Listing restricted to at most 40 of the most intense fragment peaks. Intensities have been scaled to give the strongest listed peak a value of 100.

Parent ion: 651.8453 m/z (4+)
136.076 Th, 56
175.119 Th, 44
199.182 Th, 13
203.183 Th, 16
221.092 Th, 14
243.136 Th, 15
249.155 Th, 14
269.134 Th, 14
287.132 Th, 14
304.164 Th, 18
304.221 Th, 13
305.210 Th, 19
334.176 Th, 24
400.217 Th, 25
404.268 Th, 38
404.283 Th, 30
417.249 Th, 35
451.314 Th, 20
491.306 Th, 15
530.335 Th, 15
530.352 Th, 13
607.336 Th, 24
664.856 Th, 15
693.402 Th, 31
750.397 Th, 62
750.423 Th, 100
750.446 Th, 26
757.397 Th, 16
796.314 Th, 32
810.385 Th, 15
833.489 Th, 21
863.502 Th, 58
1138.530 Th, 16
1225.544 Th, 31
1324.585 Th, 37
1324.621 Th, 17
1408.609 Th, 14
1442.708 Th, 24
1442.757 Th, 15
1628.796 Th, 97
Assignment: [+304.2054]-VSWRPPADDGGADILGYILER, 99%
Mods: an iTRAQ 8-plex tag on the N-terminus | Mass error: -5.0 ppm | Share of listed intensity explained: 59% | Backbone bonds with an ion: 15 of 20 | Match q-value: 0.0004 | Precursor neutral mass: 2603.352 Da | Order not shown by the fragments: W3-R4, P5-D8
Fragment matches:
- y6, 750.423
- b13, 1628.796
- y7, 863.502
- immonium Y, 136.076
- y1, 175.119
- y3, 417.249
- y5, 693.402
- b1, 404.283
- y3-NH3, 400.217
- b8^2, 607.336
- b4, 833.489
- y2, 304.164
- b12^2, 757.397
- y4, 530.335
- internal LE, 243.136
- b2, 491.306
- b9^2, 664.856
- b11, 1442.757
- y2-NH3, 287.132
- internal GY, 221.092

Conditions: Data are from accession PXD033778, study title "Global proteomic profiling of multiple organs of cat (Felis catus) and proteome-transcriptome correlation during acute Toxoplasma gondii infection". Species of origin: Felis catus. Sample conditions: time: 7 days post-infection. Protein cleavage by trypsin. MS instrument: TripleTOF 5600.